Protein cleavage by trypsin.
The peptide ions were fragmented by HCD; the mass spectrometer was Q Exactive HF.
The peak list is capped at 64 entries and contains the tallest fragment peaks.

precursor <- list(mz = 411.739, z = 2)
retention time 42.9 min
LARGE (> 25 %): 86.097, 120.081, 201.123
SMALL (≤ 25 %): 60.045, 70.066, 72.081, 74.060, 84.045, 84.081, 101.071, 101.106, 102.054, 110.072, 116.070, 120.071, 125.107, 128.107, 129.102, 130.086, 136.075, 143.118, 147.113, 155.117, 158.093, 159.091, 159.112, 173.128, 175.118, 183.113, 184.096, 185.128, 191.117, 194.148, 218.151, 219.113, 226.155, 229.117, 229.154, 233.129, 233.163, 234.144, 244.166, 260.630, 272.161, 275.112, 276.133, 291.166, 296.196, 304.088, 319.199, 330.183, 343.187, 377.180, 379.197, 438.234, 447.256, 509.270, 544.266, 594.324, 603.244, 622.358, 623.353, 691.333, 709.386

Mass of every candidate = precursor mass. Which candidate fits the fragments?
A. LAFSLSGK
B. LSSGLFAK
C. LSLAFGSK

LSLAFGSK, listed as C. Matched b and y ions stand at 4 for A, 5 for B and 8 for C.

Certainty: 0.85
Alternative assignments: LSIAFGSK - 0.15
Matched peaks (top candidate): 60.045 (imm S), 84.081 (imm K-NH3), 86.097 (imm L/I), 101.106 (imm K), 120.081 (imm F), 129.102 (y1-H2O), 130.086 (y1-NH3), 147.113 (y1), 173.128 (a2), 183.113 (b2-H2O), 185.128 (internal LA), 191.117 (internal AF-CO), 201.123 (b2), 219.113 (internal AF), 234.144 (y2), 272.161 (internal SLA), 276.133 (internal AFG), 291.166 (y3), 296.196 (b3-H2O), 438.234 (y4), 509.270 (y5), 622.358 (y6), 709.386 (y7)